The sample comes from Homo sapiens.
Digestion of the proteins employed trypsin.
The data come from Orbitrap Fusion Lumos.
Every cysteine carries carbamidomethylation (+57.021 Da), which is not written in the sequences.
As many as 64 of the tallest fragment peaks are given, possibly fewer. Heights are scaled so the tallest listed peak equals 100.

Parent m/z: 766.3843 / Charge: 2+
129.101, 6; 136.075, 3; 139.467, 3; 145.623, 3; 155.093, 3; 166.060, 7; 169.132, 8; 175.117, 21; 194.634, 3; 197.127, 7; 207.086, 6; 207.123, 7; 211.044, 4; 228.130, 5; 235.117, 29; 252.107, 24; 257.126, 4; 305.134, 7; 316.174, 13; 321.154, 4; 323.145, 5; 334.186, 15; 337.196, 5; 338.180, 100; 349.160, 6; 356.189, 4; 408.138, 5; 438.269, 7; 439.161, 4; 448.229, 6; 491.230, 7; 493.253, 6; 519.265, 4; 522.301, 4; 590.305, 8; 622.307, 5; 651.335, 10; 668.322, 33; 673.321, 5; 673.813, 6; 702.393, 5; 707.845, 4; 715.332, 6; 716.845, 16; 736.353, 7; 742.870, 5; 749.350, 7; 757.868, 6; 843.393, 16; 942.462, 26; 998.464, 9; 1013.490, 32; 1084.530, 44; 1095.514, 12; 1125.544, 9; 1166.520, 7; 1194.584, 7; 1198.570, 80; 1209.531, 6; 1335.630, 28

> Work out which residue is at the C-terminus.
Arginine (R)

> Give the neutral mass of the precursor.
Mass (neutral) 1530.754 Da, computed as (m/z − 1.00728) × 2.

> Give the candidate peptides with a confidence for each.
VPHNAAVQVYDYR [confident]

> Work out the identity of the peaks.
338.180 y2, 1198.570 y10, 1084.530 y9, 668.322 y11^2, 1013.490 y8, 235.117 PH internal, 1335.630 y11, 942.462 y7, 252.107 HN internal, 175.117 y1, 843.393 y6, 716.845 y12^2, 334.186 b3, 316.174 b3-18, 590.305 b6, 169.132 a2, 1194.584 b11, 207.123 PH-28 internal, 197.127 b2, 491.230 PHNAA internal, 715.332 y5, 349.160 PHN internal, 757.868 prec-17^2, 448.229 b4, 228.130 VQ internal, 323.145 HNA internal, 707.845 y12-18^2, 321.154 y2-17, 519.265 b5, 356.189 NAAV internal, 136.075 imm(Y)

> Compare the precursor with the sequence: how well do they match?
Theoretical m/z = 766.3862, thus error = -2.5 ppm.

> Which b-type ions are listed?
b2, b3, b4, b5, b6 and b11.

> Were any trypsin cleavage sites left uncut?
No missed cleavages.

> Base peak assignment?
m/z 338.180 is labelled y2, which refers to the last 2 residues (YR), charge 1+.